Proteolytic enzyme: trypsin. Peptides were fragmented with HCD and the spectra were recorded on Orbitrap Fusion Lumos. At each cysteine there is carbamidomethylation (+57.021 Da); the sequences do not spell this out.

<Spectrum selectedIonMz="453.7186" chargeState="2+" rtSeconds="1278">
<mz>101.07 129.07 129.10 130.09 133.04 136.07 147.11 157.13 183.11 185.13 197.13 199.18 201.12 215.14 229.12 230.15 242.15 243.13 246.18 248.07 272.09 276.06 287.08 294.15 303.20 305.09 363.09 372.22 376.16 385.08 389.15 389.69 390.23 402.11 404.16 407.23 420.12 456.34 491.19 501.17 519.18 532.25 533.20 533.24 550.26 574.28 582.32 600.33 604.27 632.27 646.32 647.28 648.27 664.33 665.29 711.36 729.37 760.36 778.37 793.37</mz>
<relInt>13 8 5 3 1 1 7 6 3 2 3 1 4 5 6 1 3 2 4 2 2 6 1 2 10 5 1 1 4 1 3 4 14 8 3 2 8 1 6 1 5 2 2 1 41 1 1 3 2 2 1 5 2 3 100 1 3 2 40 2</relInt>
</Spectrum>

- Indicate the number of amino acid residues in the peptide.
  9 residues long.

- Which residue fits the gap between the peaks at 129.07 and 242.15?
  The gap amounts to 113.08; the matching residue is leucine or isoleucine (L/I) at residue mass 113.08.

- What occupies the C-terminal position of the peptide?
  Residue: lysine (K).

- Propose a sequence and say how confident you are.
  GALDCSGVK
Confidence: 0.99

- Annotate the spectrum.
  147.11 y1, 246.18 y2, 303.20 y3, 390.23 y4, 550.26 y5, 665.29 y6, 778.37 y7, 389.69 y7²⁺, 129.07 b2, 242.15 b3, 129.10 y1-H2O, 130.09 y1-NH3, 372.22 y4-H2O, 532.25 y5-H2O, 533.24 y5-NH3, 647.28 y6-H2O, 648.27 y6-NH3, 760.36 y7-H2O, 101.07 a2, 157.13 AL-CO internal, 185.13 AL internal, 201.12 LD-CO internal, 229.12 LD internal, 248.07 CS internal, 276.06 DC internal, 287.08 CSG-H2O internal, 305.09 CSG internal, 363.09 DCS internal, 389.15 LDC internal, 404.16 CSGV internal, 420.12 DCSG internal, 133.04 imm C(cam)

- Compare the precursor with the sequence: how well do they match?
  The error is -5.5 ppm relative to the theoretical m/z of 453.7211.

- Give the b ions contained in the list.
  b2 and b3.